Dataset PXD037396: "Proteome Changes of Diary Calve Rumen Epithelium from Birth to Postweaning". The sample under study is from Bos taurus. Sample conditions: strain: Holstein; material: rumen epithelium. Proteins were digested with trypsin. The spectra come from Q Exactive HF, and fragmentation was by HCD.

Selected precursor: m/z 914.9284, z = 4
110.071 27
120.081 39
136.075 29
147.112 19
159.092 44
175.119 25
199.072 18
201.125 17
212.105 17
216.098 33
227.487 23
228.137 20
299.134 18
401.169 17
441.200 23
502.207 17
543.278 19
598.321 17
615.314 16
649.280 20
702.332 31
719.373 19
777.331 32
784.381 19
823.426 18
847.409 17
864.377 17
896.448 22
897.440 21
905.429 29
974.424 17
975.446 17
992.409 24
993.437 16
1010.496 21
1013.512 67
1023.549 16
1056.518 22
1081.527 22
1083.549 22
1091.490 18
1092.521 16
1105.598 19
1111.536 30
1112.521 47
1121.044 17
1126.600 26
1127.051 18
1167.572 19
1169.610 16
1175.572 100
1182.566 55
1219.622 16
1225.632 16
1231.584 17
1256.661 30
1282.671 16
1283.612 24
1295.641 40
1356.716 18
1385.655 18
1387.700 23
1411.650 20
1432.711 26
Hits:
#1 SNHYFQSQVSEPSTDEIFQHLTAYQQEVSTR | 99%
Mods: none; Molecular formula: C159H234N44O56; Calculated mass: 3655.6815 Da; Share of listed intensity explained: 46%; Bond coverage: 16 of 30; Organism: Bos taurus; Observed mass: 3655.684 Da
Peak assignments:
110.071 27 imm H
120.081 39 imm F
136.075 29 imm Y
147.112 19 none
159.092 44 none
175.119 25 y1
199.072 18 none
201.125 17 none
212.105 17 none
216.098 33 internal QS
227.487 23 none
228.137 20 internal QV
299.134 18 none
401.169 17 internal SEPS
441.200 23 none
502.207 17 b4
543.278 19 none
598.321 17 none
615.314 16 none
649.280 20 b5
702.332 31 y6-NH3
719.373 19 y6
777.331 32 b6
784.381 19 none
823.426 18 none
847.409 17 none
864.377 17 b7
896.448 22 none
897.440 21 none
905.429 29 none
974.424 17 b8-H2O
975.446 17 b17^2
992.409 24 b8
993.437 16 none
1010.496 21 y8
1013.512 67 none
1023.549 16 none
1056.518 22 none
1081.527 22 y9
1083.549 22 none
1091.490 18 b9
1092.521 16 none
1105.598 19 none
1111.536 30 none
1112.521 47 none
1121.044 17 none
1126.600 26 none
1127.051 18 y19^2
1167.572 19 none
1169.610 16 none
1175.572 100 y20^2
1182.566 55 y10
1219.622 16 none
1225.632 16 none
1231.584 17 y21-NH3^2
1256.661 30 none
1282.671 16 none
1283.612 24 y22^2
1295.641 40 y11
1356.716 18 none
1385.655 18 none
1387.700 23 none
1411.650 20 none
1432.711 26 y12